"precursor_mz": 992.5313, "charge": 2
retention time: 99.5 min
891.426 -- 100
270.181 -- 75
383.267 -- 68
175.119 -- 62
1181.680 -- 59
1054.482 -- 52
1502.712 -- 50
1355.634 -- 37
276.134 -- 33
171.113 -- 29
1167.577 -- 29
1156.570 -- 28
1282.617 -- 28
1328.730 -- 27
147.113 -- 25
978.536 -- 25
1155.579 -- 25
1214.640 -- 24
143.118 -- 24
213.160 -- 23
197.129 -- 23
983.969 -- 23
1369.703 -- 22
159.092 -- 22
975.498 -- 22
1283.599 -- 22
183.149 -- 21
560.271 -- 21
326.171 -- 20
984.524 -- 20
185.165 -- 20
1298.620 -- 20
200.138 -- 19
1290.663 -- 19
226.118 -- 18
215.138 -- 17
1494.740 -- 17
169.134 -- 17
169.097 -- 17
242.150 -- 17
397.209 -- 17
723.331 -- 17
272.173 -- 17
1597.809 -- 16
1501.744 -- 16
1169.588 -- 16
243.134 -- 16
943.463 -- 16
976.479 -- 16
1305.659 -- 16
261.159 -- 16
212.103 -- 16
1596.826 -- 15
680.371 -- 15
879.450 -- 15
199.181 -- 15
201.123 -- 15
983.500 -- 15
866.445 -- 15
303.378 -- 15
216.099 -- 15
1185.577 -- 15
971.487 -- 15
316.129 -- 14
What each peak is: 147.113 [y1 +K], 397.209 [y3 +SY], 560.271 [y4 +Y], 723.331 [y5 +Y], 891.426 [y7 +PA], 1054.482 [y8 +Y], 1167.577 [y9 +L], 1298.620 [y10 +M], 1355.634 [y11 +G], 1502.712 [y12 +F], 171.113 [b2 +AV], 270.181 [b3 +V], 383.267 [b4 +L], 143.118 [a2], 983.500 [parent-H2O^2]
Best hit: AVVLVFGMLYPAYYSYK, probability 90%
Precursor mass error: +13.3 ppm
Matched intensity: 36%
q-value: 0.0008
From protein: Receptor expression-enhancing protein 3 (REEP3, Q6NUK4)
Position in protein: 9-25
Species: Homo sapiens
Measured neutral mass: 1983.048 Da

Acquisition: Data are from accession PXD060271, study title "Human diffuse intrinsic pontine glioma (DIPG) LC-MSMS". Organism: Homo sapiens. Recorded for this sample: material: cells; extract: anti-Flag immunoprecipitation. Cleavage enzyme: trypsin. Instrument used: Q Exactive HF. Fragmentation used: HCD.